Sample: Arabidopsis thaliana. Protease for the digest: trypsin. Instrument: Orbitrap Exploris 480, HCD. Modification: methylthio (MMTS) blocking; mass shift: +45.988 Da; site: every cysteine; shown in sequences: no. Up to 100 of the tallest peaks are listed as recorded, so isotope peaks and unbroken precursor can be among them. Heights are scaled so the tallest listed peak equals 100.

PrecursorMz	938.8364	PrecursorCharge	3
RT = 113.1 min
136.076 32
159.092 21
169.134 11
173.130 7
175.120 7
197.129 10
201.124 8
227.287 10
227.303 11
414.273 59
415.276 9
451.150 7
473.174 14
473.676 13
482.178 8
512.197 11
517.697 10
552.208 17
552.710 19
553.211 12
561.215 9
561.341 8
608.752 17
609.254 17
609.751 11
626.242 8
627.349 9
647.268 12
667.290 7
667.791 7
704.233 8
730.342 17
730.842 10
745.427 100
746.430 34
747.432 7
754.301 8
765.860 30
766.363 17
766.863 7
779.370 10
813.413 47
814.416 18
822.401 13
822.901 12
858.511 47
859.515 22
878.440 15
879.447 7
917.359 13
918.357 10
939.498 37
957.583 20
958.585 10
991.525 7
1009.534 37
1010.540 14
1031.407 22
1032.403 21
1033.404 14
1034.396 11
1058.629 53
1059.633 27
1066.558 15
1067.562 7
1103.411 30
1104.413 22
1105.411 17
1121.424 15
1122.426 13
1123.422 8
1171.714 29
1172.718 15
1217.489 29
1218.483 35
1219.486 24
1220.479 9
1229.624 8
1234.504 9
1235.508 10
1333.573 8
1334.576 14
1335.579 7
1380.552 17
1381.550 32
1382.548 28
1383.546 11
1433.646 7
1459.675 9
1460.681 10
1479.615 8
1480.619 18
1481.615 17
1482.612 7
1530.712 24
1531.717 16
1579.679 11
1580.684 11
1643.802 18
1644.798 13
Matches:
- ILREDGEPVGYN(deam)DALITVLPSFPGIK (prob. 99%)
Molecular formula: C129H204N30O40; Share of listed intensity explained: 52%; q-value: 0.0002; Neutral mass: 2813.487 Da; Residues the ladder does not order: I1-D5, G6-E7, P8-V9, N12-D13, P20-S21, P23-K26
Fragment matches: imm. Y (136.076), internal-PV-CO (169.134), internal-TV-CO (173.130), internal-PV (197.129), internal-TV (201.124), y4 (414.273), y4 isotope (415.276), internal-GYN(deam)D (451.150), y5 (561.341), b5 (627.349), internal-PVGYN(deam)D (647.268), b13++ (730.342), b13++ isotope (730.842), y7 (745.427), y7 isotope (746.430), y7 2nd isotope (747.432), b14++ (765.860), b14++ isotope (766.363), b14++ 2nd isotope (766.863), b7 (813.413), b7 isotope (814.416), b15++ (822.401), b15++ isotope (822.901), y8 (858.511), y8 isotope (859.515), y9 (957.583), y9 isotope (958.585), b9-H2O (991.525), b9 (1009.534), b9 isotope (1010.540), y10 (1058.629), y10 isotope (1059.633), b10 (1066.558), b10 isotope (1067.562), y11 (1171.714), y11 isotope (1172.718), b11 (1229.624), b13 (1459.675), b13 isotope (1460.681), b14 (1530.712), b14 isotope (1531.717), b15 (1643.802), b15 isotope (1644.798)